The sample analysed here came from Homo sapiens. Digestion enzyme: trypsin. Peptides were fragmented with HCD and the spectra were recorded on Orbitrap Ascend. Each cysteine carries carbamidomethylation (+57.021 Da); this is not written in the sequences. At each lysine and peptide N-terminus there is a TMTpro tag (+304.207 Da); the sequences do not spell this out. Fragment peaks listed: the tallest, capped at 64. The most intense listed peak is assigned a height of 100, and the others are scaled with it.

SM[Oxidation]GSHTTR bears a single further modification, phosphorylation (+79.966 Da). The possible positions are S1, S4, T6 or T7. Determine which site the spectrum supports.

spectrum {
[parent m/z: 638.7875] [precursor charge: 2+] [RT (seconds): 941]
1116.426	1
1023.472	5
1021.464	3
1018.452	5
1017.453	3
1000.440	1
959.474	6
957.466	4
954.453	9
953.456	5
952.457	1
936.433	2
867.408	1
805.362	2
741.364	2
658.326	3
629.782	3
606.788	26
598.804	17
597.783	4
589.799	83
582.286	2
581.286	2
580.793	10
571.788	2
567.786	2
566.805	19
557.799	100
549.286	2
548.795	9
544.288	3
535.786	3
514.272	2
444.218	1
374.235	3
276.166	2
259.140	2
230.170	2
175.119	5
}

Take y6 at 658.326 and y7 at 805.362: this evidence fits S1 and not S4. The modification must be on S1, not on T6, to fit y4 at 514.272, y6 at 658.326 and y7 at 805.362. Ion(s) y2 at 276.166, y4 at 514.272 and y6 at 658.326: match for S1, no match for T7. The site is S1: S[Phospho]M[Oxidation]GSHTTR.

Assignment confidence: 99%
Marked peaks: y1 = 175.119, y2-NH3 = 259.140, y2 = 276.166, a1 = 444.218, y4 = 514.272, parent-H3PO4++ = 589.799, parent-CH4SO++ = 606.788, parent-H2O++ = 629.782, y6 = 658.326, y7-CH4SO = 741.364, y7 = 805.362